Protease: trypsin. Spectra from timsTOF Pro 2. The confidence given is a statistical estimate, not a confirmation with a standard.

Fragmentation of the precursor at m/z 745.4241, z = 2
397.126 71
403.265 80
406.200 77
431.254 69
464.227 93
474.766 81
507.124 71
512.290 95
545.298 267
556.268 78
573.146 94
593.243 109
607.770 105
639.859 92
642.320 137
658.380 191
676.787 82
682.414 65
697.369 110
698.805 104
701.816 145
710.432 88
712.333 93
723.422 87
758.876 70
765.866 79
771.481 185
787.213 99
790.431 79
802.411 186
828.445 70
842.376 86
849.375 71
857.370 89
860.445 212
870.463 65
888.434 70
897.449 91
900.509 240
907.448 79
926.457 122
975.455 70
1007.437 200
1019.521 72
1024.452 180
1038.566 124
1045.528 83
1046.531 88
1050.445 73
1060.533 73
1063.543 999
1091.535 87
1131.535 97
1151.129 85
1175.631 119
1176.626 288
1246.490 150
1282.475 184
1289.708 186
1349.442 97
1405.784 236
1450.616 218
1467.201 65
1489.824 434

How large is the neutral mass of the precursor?
The m/z less the proton mass (1.00728), all multiplied by 2, is 1488.834 Da.

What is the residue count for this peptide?
13 residues.

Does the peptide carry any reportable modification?
Yes (dioxidation on M5).

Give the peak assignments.
y4 431.254; y5 545.298; y6 658.380; y7 771.481; y8 900.509; y9-18 1045.528; y9-17 1046.531; y9 1063.543; y10 1176.626; y11 1289.708; p 1489.824

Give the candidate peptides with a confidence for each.
TVLIM[Dioxidation]ELINNVAK (confidence 90%)

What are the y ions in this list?
y4, y5, y6, y7, y8, y9, y10 and y11.

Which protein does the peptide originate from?
ATP synthase F(1) complex subunit beta, mitochondrial (ATP5F1B, P06576), residues 213 to 225.

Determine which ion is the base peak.
At m/z 1063.543 the ion is y9, which denotes the last 9 residues (MELINNVAK), charge 1+.